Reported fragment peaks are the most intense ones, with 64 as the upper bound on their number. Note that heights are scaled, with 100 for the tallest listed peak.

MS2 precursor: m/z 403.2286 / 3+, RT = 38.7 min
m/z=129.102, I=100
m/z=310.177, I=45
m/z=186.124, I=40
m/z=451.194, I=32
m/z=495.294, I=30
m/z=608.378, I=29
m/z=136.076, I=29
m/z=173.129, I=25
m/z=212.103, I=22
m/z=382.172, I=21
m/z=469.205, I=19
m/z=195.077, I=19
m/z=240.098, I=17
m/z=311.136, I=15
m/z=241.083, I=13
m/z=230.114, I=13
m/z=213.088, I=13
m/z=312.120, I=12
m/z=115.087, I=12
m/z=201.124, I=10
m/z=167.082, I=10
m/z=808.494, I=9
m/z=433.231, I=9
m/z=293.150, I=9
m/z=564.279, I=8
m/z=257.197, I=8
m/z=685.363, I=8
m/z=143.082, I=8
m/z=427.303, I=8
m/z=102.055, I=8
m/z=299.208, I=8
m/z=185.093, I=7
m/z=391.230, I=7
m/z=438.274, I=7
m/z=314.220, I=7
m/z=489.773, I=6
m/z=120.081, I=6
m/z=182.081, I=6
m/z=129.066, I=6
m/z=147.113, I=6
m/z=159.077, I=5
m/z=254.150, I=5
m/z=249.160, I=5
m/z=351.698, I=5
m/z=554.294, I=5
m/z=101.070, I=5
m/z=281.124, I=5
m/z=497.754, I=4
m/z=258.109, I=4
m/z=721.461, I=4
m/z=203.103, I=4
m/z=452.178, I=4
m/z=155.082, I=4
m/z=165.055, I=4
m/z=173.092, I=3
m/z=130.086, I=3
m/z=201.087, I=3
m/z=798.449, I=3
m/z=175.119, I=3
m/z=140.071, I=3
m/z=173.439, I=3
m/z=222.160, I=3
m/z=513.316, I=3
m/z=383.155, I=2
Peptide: QEAASLLGKKY
P(correct): 99%
Molecular formula: C54H90N14O17
Monoisotopic mass: 1206.6608 Da
Error: +2.6 ppm
Bond coverage: 8 of 10
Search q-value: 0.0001
Interpreted peaks: 310.18 [y2]; 495.29 [y4]; 608.38 [y5]; 136.08 [Imm-Y]; 382.17 [b4-H2O]; 469.21 [b5-H2O]; 240.10 [b2-H2O]; 311.14 [b3-H2O]; 241.08 [b2-NH3]; 230.11 [a2]; 312.12 [b3-NH3]; 808.49 [y7]; 293.15 [y2-NH3]; 427.30 [int(LGKK)]; 102.06 [Imm-E]; 299.21 [int(LGK)]; 438.27 [y3]; 314.22 [int(GKK)]; 182.08 [y1]; 101.07 [a1]; 258.11 [b2]; 721.46 [y6]; 383.16 [b4-NH3]

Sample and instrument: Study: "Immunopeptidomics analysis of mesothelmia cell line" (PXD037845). The analysed material came from Homo sapiens. These peptides were analyzed without prior protease digestion. The experiment used Orbitrap Fusion as its mass spectrometer.